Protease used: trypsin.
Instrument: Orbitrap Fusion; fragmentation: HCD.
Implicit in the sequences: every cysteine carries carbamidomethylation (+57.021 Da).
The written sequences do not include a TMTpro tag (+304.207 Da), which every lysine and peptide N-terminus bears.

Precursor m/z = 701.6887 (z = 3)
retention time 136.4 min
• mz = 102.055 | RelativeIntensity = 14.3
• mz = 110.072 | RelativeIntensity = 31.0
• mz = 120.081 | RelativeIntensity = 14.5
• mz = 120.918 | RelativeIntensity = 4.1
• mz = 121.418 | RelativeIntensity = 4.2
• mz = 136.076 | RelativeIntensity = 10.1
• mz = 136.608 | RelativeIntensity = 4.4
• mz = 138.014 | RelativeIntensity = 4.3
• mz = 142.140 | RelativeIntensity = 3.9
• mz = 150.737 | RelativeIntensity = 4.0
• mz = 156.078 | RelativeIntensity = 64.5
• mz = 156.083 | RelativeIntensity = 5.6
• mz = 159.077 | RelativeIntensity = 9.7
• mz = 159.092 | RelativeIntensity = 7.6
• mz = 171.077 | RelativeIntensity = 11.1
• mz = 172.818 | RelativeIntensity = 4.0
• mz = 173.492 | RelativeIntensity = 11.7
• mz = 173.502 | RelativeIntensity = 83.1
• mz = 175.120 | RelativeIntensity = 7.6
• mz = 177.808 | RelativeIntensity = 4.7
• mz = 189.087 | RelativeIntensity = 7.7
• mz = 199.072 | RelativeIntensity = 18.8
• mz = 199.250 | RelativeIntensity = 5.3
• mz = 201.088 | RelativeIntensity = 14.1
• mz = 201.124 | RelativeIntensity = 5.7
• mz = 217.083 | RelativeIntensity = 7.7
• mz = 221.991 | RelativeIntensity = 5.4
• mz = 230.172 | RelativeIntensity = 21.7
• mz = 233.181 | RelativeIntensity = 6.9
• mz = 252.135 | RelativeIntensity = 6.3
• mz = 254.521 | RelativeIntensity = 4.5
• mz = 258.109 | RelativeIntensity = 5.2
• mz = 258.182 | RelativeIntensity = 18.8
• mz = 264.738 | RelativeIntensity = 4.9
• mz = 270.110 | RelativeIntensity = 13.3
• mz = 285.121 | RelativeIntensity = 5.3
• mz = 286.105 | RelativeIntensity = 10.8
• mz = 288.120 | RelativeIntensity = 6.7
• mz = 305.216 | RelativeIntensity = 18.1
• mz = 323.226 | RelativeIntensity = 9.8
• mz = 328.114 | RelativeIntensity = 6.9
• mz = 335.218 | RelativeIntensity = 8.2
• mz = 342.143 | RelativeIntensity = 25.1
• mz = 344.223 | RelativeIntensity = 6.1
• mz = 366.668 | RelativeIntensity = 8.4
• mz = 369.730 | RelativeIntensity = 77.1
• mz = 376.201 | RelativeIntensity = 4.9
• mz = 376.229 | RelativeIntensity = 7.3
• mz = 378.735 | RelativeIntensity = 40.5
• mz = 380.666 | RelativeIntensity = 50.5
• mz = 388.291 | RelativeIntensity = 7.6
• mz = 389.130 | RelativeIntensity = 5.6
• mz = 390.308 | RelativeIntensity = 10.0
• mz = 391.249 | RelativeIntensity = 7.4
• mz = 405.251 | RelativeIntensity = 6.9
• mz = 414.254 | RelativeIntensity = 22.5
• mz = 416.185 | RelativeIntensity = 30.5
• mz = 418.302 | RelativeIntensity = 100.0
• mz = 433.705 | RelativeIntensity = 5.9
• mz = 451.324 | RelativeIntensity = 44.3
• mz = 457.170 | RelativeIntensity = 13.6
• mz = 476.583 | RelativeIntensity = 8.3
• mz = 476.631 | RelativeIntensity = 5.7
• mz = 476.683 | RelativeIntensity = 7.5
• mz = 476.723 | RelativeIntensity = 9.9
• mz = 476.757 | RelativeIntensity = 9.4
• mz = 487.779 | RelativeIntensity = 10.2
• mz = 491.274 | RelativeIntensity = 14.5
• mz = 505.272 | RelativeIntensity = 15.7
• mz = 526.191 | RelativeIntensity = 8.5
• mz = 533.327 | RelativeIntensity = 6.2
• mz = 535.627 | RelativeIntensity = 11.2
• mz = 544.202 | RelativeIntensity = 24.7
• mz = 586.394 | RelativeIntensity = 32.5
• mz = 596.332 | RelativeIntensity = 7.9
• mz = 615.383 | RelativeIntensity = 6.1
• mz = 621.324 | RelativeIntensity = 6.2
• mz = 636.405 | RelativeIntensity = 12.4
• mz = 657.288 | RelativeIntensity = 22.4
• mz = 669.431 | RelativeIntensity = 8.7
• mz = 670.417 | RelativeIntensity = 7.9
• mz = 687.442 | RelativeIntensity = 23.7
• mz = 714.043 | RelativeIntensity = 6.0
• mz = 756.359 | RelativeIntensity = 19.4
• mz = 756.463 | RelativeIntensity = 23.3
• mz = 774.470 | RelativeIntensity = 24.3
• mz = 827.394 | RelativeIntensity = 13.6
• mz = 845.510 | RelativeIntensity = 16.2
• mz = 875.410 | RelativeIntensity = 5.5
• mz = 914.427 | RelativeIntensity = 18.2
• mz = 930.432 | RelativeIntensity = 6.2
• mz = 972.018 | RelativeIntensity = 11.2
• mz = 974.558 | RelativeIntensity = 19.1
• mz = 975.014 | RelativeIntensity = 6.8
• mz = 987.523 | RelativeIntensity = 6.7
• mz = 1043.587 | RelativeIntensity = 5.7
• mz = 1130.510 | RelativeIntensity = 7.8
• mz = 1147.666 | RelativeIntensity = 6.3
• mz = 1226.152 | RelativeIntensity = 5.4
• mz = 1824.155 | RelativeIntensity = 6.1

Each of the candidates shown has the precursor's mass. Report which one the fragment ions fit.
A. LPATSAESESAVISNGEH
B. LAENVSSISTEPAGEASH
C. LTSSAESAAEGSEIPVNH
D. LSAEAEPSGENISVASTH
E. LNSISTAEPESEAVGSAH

Option: A; peptide: LPATSAESESAVISNGEH. Matched b and y ions: 9 for A, 2 for B, 2 for C, 2 for D and 2 for E.

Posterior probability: 0.99
Annotation:
- 156.078: y1
- 285.121: y2
- 342.143: y3
- 418.302: b1
- 586.394: b3
- 687.442: b4
- 774.470: b5
- 845.510: b6
- 974.558: b7
- 526.191: y5-NH3
- 669.431: b4-H2O
- 756.463: b5-H2O
- 1043.587: b8-H2O
- 390.308: a1
- 270.110: internal SAE-H2O
- 288.120: internal SAE
- 102.055: imm E
- 110.072: imm H
- 305.216: whole tag